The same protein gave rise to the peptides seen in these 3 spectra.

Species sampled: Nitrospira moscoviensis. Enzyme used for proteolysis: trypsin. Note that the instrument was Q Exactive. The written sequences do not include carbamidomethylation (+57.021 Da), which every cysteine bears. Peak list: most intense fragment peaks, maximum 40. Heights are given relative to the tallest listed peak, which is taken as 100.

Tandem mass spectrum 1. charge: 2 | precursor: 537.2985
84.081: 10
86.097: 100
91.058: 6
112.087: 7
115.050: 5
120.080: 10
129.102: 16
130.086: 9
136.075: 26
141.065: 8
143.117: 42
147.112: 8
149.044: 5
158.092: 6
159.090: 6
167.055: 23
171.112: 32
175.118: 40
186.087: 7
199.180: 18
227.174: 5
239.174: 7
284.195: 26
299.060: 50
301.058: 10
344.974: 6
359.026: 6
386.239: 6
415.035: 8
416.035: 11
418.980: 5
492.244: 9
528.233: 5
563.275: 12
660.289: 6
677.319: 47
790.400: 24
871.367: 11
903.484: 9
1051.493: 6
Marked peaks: immonium L/I (86.097), immonium R-NH3 (112.087), a(2) (143.117), y(1)-NH3 (158.092), b(2) (171.112), y(1) (175.118), int NA (186.087), int IL-CO (199.180), int IL (227.174), b(3) (284.195), y(4) (492.244), y(5) (563.275), y(6)-NH3 (660.289), y(6) (677.319), y(7) (790.400), y(8) (903.484)
Proposed peptides:
* GILINATSER [very strong, 99%]

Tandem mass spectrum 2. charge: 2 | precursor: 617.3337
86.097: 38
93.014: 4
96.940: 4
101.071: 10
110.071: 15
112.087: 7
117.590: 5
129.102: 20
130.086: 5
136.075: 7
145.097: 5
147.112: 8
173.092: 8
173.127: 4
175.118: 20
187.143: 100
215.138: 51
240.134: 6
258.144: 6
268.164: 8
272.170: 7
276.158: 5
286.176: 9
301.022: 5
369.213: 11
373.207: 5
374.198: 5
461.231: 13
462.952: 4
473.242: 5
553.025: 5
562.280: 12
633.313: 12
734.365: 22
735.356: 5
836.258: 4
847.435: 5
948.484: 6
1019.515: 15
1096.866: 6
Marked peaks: immonium L/I (86.097), immonium Q (101.071), y(1)-H2O (129.102), y(1)-NH3 (130.086), int AT-CO (145.097), y(1) (147.112), int AT (173.092), a(2) (187.143), b(2) (215.138), y(2)-H2O (258.144), b(3)-H2O (268.164), y(2) (276.158), b(3) (286.176), b(4)-H2O (369.213), y(4) (461.231), y(5) (562.280), y(6) (633.313), y(7) (734.365), y(8) (847.435), y(9) (948.484)
Proposed peptides:
* TLATITATGQEK [very strong, 99%]

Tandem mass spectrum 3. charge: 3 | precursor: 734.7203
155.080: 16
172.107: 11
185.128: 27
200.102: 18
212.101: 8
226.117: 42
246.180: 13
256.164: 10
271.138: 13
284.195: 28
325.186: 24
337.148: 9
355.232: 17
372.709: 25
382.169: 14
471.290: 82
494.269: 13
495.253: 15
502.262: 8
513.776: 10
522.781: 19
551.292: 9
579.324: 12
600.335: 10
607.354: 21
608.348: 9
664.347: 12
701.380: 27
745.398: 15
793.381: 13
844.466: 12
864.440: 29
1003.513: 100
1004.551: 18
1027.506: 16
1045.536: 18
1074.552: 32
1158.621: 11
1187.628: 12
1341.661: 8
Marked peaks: a(2) (172.107), b(2) (200.102), int PQ (226.117), y(2) (246.180), b(3) (271.138), int PQV (325.186), int QLI (355.232), b(7)-H2O 2+ (372.709), b(4)-NH3 (382.169), y(4) (471.290), b(5)-H2O (494.269), b(5)-NH3 (495.253), b(10)-H2O 2+ (522.781), b(11)-H2O 2+ (579.324), y(5) (600.335), b(6)-H2O (607.354), y(6) (701.380), b(7)-NH3 (745.398), b(8)-NH3 (844.466), y(7) (864.440), y(8) (1027.506), b(10)-NH3 (1045.536), b(11)-NH3 (1158.621), y(11) (1341.661)
Proposed peptides:
* QAAQLIHVSNLYYTEPQVK [very strong, 99%]

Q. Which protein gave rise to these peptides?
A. Acetylornithine aminotransferase (argD, A0A0K2G7C3).

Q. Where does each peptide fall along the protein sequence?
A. QAAQLIHVSNLYYTEPQVK (67-85), TLATITATGQEK (142-153), GILINATSER (358-367).

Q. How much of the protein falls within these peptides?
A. That is 41 of 405 residues, so 10%.